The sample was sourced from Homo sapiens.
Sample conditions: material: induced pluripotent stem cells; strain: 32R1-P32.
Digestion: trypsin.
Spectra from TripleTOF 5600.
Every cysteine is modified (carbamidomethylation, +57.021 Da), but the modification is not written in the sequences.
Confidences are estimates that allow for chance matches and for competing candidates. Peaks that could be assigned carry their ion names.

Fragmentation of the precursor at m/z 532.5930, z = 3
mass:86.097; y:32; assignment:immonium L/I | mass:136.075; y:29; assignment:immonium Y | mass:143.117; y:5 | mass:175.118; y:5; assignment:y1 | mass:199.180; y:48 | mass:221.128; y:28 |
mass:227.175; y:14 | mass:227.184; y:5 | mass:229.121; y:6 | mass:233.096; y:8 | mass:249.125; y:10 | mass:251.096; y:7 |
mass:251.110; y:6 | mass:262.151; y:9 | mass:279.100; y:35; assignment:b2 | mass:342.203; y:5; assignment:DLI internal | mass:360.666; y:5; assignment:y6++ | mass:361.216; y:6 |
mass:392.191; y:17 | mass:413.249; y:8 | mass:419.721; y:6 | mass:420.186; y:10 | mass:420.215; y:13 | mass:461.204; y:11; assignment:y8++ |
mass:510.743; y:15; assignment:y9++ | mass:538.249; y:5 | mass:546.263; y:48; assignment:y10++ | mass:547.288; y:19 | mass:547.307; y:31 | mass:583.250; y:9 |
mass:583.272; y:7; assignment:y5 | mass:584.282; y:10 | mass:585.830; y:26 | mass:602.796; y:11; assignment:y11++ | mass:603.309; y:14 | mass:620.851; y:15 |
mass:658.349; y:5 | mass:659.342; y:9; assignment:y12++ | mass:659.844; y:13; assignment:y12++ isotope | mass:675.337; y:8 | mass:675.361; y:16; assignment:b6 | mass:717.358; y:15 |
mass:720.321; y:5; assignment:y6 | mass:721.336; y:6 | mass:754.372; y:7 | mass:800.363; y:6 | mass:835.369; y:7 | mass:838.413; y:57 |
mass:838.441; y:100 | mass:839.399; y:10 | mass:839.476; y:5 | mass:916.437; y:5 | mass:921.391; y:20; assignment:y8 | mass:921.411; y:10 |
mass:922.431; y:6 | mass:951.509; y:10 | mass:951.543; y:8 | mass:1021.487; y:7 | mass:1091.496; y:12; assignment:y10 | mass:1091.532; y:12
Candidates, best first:
1) YDLIAVSNHYGGMR [99%]
Molecular formula: C70H106N20O21S | Calculated monoisotopic mass: 1594.7562 Da | Matched intensity: 31% | Backbone bonds with an ion: 8 of 13 | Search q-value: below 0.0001 | Measured neutral mass: 1594.757 Da | Order not shown by the fragments: Y1-D2, S7-N8, Y10-M13